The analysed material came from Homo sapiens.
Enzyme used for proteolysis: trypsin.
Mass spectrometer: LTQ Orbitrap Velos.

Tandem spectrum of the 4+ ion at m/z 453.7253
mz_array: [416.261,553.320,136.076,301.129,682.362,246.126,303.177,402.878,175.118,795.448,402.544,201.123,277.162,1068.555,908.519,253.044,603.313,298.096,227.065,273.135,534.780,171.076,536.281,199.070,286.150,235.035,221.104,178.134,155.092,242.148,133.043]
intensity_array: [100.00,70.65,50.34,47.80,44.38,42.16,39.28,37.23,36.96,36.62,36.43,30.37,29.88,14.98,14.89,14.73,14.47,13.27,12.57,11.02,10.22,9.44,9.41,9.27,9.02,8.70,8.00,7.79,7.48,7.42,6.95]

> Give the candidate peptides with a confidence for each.
* NTDLYHC(cam)LLEHLQR - 99%

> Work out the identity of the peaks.
133.043: imm(C(cam))
136.076: imm(Y)
175.118: y(1)
199.070: b(2)-NH3
242.148: internal LQ
273.135: internal YH-CO
277.162: y(4)++
286.150: y(2)-NH3
298.096: internal HC(cam)
301.129: internal YH
303.177: y(2)
402.544: y(9)+++
402.878: y(9)+++ 13C
416.261: y(3)
534.780: y(8)++
553.320: y(4)
603.313: y(9)++
682.362: y(5)
795.448: y(6)
908.519: y(7)
1068.555: y(8)

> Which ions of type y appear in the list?
y1, y2, y3, y4, y5, y6, y7, y8 and y9.

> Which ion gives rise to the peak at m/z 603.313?
The ion y(9)++ accounts for m/z 603.313: the last 9 residues (HCLLEHLQR), charge 2+.

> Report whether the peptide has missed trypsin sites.
No missed sites.